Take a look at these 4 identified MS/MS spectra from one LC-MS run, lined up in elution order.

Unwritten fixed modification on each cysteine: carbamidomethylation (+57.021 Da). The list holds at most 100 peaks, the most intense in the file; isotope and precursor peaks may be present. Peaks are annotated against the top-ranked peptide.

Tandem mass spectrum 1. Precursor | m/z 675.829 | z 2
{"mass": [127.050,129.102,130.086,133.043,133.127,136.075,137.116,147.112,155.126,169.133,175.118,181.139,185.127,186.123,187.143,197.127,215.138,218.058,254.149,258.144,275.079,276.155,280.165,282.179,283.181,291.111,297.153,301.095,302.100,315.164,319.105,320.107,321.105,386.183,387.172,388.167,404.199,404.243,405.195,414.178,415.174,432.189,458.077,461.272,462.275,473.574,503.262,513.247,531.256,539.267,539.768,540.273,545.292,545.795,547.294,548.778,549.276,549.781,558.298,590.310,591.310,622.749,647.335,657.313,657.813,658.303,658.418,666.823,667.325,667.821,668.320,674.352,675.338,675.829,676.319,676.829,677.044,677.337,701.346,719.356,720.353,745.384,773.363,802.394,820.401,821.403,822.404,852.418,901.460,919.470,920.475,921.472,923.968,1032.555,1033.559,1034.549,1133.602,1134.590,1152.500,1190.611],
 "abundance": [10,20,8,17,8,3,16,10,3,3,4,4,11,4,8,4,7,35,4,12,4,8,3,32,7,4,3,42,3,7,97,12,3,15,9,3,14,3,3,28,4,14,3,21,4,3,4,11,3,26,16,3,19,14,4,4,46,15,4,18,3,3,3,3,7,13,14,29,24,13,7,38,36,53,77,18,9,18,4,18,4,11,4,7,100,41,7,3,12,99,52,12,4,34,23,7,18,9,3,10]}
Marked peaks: y1 +K at 147.112; y2 +E at 276.155; y3 +K at 404.243; y4 +G at 461.272; y5 +E at 590.310; y6 +E at 719.356; y7 +T at 820.401; y8 +V at 919.470; y9 +I at 1032.555; y10 +T at 1133.602; y11 +G at 1190.611; b2 +CG at 218.058; b3 +T at 319.105; b4 +I at 432.189; b5 +V at 531.256; y1-H2O at 129.102; y1-NH3 at 130.086; y2-H2O at 258.144; y6-H2O at 701.346; y7-H2O at 802.394; y8-H2O at 901.460; y10-H2O^2+ at 558.298; b3-H2O at 301.095; b4-H2O at 414.178; b5-H2O at 513.247; a1 at 133.043; a3 at 291.111; a5 at 503.262; parent-H2O^2+ at 666.823; parent^2+ at 675.829; GK internal at 186.123; TI-CO internal at 187.143; TI-H2O internal at 197.127; TI internal at 215.138; EGK-H2O internal at 297.153; EGK internal at 315.164; b3-H2O isotope at 302.100; b3 isotope at 320.107; y4 isotope at 462.275; y5 isotope at 591.310; parent-H2O^2+ isotope at 667.325; parent-H2O^2+ 2nd isotope at 667.821; parent-H2O^2+ 3rd isotope at 668.320; y6 isotope at 720.353; y7 isotope at 821.403; y7 2nd isotope at 822.404; y8 isotope at 920.475; y8 2nd isotope at 921.472; y9 isotope at 1033.559
What it could be:
#1 CGTIVTEEGKEK: confident
Protein match: Eukaryotic peptide chain release factor subunit 1 (ETF1, P62495)
Taxon: Homo sapiens

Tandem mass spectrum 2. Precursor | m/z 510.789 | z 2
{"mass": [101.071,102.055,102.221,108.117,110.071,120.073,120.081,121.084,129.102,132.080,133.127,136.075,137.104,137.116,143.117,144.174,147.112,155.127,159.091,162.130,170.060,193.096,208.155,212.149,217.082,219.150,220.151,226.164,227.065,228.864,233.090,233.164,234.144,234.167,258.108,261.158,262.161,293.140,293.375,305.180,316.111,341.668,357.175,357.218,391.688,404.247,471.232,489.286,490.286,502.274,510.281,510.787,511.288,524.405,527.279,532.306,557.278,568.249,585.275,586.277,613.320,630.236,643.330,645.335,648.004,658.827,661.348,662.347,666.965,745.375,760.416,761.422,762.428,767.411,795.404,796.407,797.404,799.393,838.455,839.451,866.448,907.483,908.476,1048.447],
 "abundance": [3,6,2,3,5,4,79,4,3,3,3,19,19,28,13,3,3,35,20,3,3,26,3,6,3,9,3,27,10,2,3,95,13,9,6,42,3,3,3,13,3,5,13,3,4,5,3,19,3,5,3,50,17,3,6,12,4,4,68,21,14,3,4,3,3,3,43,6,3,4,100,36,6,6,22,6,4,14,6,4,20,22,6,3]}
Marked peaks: y1 +K at 147.112; y2 +S at 234.144; y3 +A at 305.180; y4 +V at 404.247; y5 +Q at 532.306; y6 +E at 661.348; y7 +V at 760.416; y8 +F at 907.483; b2 +LF at 261.158; y1-H2O at 129.102; a2 at 233.164; parent-NH3^2+ at 502.274; parent^2+ at 510.787; EQ internal at 258.108; VEQ internal at 357.175; imm. Q at 101.071; imm. E at 102.055; imm. F at 120.081; imm. F isotope at 121.084; a2 isotope at 234.167; b2 isotope at 262.161; parent^2+ isotope at 511.288; y6 isotope at 662.347; y7 isotope at 761.422; y7 2nd isotope at 762.428
What it could be:
#1 LFVEQVASK: confident
Protein match: La-related protein 4 (LARP4, Q71RC2)
Taxon: Homo sapiens

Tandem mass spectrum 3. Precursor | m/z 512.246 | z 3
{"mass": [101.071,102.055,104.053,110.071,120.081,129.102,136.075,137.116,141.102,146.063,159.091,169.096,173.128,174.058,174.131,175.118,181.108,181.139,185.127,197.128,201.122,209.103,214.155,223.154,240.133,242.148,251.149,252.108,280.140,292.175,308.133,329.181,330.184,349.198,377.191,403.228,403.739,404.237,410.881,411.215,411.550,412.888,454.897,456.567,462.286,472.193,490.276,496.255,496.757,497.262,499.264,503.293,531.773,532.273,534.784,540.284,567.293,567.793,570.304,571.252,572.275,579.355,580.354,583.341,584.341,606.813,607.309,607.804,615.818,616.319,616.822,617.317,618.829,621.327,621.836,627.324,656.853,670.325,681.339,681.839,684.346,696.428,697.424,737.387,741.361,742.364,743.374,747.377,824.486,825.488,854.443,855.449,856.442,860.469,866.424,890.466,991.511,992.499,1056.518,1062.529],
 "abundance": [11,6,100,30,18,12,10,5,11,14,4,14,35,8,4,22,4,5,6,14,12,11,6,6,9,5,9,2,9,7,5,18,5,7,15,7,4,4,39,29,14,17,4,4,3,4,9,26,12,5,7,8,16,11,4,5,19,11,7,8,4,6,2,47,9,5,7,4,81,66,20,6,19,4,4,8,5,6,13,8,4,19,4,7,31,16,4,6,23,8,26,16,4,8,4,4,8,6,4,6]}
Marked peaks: y1 +R at 175.118; y3 +LD at 403.228; y4 +H at 540.284; y5 +S at 627.324; y6 +N at 741.361; y7 +I at 854.443; y8 +H at 991.511; y8^2+ at 496.255; y9 +A at 1062.529; y9^2+ at 531.773; y10^2+ +A at 567.293; y11^2+ +P at 615.818; y11^3+ at 410.881; y12^2+ +M at 681.339; b1 +(+42.01)-M at 174.058; y11-H2O^2+ at 606.813; y11-NH3^2+ at 607.309; a1 at 146.063; PA-CO internal at 141.102; PA internal at 169.096; AH-CO internal at 181.108; AH internal at 209.103; HI-CO internal at 223.154; PAA internal at 240.133; HI internal at 251.149; AAH internal at 280.140; PAAH internal at 377.191; PAAHI internal at 490.276; imm. M at 104.053; imm. H at 110.071; y11^3+ isotope at 411.215; y11^3+ 2nd isotope at 411.550; y8^2+ isotope at 496.757; y8^2+ 2nd isotope at 497.262; y9^2+ isotope at 532.273; y10^2+ isotope at 567.793; y11^2+ isotope at 616.319; y11^2+ 2nd isotope at 616.822; y12^2+ isotope at 681.839; y6 isotope at 742.364; y6 2nd isotope at 743.374; y7 isotope at 855.449
What it could be:
#1 (+42.01)-MMPAAHINSHLDR: confident
Protein match: ATPase WRNIP1 (WRNIP1, Q96S55)
Taxon: Homo sapiens

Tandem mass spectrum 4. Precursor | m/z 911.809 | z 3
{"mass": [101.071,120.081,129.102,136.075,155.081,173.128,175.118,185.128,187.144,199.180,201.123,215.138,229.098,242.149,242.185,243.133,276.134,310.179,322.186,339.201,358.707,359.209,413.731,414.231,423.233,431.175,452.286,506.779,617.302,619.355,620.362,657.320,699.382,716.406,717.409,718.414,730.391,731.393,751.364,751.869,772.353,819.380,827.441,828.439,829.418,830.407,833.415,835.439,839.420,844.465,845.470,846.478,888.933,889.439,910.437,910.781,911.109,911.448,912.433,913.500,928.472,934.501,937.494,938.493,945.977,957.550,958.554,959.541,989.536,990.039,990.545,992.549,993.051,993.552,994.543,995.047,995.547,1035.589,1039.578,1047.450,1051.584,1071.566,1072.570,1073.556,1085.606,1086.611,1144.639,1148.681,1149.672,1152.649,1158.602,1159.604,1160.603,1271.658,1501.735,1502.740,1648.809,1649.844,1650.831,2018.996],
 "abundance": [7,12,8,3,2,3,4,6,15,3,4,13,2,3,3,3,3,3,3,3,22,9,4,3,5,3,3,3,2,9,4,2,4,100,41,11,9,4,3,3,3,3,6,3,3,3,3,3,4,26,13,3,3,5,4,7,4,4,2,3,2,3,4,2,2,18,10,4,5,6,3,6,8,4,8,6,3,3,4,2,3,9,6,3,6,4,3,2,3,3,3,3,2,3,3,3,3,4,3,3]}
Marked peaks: y1 +R at 175.118; y2 +F at 322.186; y3 +T at 423.233; y5 +PV at 619.355; y5^2+ at 310.179; y6 +P at 716.406; y6^2+ at 358.707; y7 +Q at 844.465; y8 +L at 957.550; y9 +Q at 1085.606; b2 +LK at 242.185; b6 at 730.391; b7 +P at 827.441; b9 +ML at 1071.566; b10 +S at 1158.602; b13 +LDD at 1501.735; b13^2+ at 751.364; b14 +F at 1648.809; b15^2+ +Q at 888.933; y6-NH3 at 699.382; y7-H2O^2+ at 413.731; LS-CO internal at 173.128; LS internal at 201.123; PM internal at 229.098; QL internal at 242.149; FQ internal at 276.134; LQP internal at 339.201; SLDD internal at 431.175; imm. Q at 101.071; imm. F at 120.081; y6^2+ isotope at 359.209; y7-H2O^2+ isotope at 414.231; y5 isotope at 620.362; y6 isotope at 717.409; y6 2nd isotope at 718.414; b6 isotope at 731.393; b13^2+ isotope at 751.869; b7 isotope at 828.439; y7 isotope at 845.470; y7 2nd isotope at 846.478; b15^2+ isotope at 889.439; y8 isotope at 958.554; b9 isotope at 1072.570; y9 isotope at 1086.611; b10 isotope at 1159.604; b10 2nd isotope at 1160.603; b13 isotope at 1502.740
What it could be:
#1 LKLSCQPMLSLDDFQLQPPVTFR: confident
Protein match: Nucleoplasmin-3 (NPM3, O75607)
Taxon: Homo sapiens

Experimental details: Sampled organism(s): Homo sapiens. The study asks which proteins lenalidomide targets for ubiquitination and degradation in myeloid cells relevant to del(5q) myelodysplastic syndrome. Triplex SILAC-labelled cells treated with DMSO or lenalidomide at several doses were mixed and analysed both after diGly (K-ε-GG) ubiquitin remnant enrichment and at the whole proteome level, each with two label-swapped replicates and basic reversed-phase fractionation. Experimental condition: extract: whole proteome; method: triplex SILAC (light/medium/heavy), basic reversed-phase fractionation, Q Exactive; silac mix: light lenalidomide 1 uM, medium lenalidomide 10 uM, heavy DMSO; fraction: 06. Fragmentation was done with HCD.